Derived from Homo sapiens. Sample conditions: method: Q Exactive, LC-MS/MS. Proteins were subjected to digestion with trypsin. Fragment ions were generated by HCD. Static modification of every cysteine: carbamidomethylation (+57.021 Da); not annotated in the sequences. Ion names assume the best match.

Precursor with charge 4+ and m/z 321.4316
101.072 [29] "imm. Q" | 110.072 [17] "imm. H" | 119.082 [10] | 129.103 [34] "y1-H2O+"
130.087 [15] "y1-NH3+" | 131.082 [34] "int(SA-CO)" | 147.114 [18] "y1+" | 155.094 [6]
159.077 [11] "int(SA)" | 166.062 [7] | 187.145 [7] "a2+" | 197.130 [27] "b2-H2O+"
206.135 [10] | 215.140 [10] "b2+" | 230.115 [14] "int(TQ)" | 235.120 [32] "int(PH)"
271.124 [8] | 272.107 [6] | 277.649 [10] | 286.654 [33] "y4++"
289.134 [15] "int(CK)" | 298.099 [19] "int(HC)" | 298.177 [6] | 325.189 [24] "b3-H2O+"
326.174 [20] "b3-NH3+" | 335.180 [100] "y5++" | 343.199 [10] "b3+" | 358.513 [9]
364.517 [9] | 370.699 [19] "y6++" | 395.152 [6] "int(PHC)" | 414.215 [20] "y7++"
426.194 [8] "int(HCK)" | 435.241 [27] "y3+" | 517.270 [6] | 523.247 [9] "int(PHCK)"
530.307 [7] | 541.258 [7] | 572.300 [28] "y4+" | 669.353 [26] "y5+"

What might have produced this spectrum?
{"ITQLSAPHCKK": "almost certain"}

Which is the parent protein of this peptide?
2-aminomuconic semialdehyde dehydrogenase (ALDH8A1, Q9H2A2), residues 239 to 249.

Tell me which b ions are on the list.
b2 and b3.

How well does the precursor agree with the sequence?
The calculated m/z is 321.4289, so the error is +8.5 ppm.